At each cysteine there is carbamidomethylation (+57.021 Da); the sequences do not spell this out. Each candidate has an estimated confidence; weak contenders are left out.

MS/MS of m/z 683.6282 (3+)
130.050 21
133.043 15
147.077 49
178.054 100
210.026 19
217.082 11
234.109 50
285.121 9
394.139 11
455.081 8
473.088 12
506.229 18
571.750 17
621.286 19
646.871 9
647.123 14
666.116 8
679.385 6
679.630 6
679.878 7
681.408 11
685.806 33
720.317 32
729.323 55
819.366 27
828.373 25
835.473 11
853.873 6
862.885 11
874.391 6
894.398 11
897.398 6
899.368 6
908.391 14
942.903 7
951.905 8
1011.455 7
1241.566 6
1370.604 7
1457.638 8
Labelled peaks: 147.08 y1 | 234.11 y2 | 394.14 y3 | 874.39 b7 | 1011.46 b8 | 506.23 b8++ | 571.75 b9++ | 1241.57 b10 | 621.29 b10++ | 1370.60 b11 | 685.81 b11++ | 1457.64 b12 | 729.32 b12++ | 828.37 b14++ | 908.39 b15++ | 951.91 b16++ | 130.05 y1-NH3 | 217.08 y2-NH3 | 720.32 b12-H2O++ | 819.37 b14-H2O++ | 942.90 b16-H2O++ | 133.04 imm C(cam)
First choice: SRMPICEHMVESPTCSQ (0.99)
Mods: only the fixed ones
Intensity explained: 63%
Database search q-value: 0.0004
Observed mass: 2047.863 Da

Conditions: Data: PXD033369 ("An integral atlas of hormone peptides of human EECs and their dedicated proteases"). Sampled organism(s): Homo sapiens. Human ileum-derived organoids with doxycycline-inducible NEUROG3 were differentiated into enteroendocrine cells to study prohormone processing. CRISPR-Cas9 knockouts of hormone-processing proteases (PCSK1, PCSK2, PCSK1/PCSK2, CPE, CPB1 and others) were compared with parental and wild-type sibling clones by peptidomics of intracellular lysates and stimulated secretomes, in technical triplicates. Recorded for this sample: genotype: wild type. The peptides were measured without protease digestion. Note that the instrument was Orbitrap Exploris 480.